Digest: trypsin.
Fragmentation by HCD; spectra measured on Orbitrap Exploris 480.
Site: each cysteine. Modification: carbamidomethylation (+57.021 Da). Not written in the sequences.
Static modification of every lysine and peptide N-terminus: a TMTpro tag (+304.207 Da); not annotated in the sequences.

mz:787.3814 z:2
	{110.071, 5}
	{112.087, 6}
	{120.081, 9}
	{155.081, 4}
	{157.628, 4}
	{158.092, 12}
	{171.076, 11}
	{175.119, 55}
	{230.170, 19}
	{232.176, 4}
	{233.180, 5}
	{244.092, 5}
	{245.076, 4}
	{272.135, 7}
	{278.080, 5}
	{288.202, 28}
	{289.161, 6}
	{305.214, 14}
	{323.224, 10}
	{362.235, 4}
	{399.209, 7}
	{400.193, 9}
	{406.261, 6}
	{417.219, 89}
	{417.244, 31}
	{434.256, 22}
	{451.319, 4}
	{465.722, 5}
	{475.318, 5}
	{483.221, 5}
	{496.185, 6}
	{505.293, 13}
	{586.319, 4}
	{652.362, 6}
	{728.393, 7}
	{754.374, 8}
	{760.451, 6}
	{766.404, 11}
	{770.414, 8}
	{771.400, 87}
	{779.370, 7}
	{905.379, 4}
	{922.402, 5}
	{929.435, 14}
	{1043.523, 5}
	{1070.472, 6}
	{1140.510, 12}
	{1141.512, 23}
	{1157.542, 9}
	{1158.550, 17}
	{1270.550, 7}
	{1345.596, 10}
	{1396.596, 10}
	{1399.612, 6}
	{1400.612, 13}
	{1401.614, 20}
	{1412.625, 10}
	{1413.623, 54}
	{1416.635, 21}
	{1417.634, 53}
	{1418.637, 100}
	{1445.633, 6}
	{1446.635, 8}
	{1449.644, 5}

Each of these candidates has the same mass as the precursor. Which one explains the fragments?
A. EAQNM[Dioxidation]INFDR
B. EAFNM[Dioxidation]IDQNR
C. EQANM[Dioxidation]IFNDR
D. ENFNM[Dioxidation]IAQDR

Best fit: B

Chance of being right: 0.90
Annotated peaks: y3 = 417.219, y1 = 175.119, b1 = 434.256, intact tag = 305.214, b5 = 929.435, b2 = 505.293, y9 = 1140.510, y1-NH3 = 158.092, b4 = 766.404, immonium F = 120.081, b7 = 1157.542, y3-NH3 = 400.193, y2-NH3 = 272.135, y3-H2O = 399.209, immonium R-NH3 = 112.087, y2 = 289.161, a1 = 406.261, b3 = 652.362, internal AFNM[Dioxidation] = 496.185, y7 = 922.402, y7-NH3 = 905.379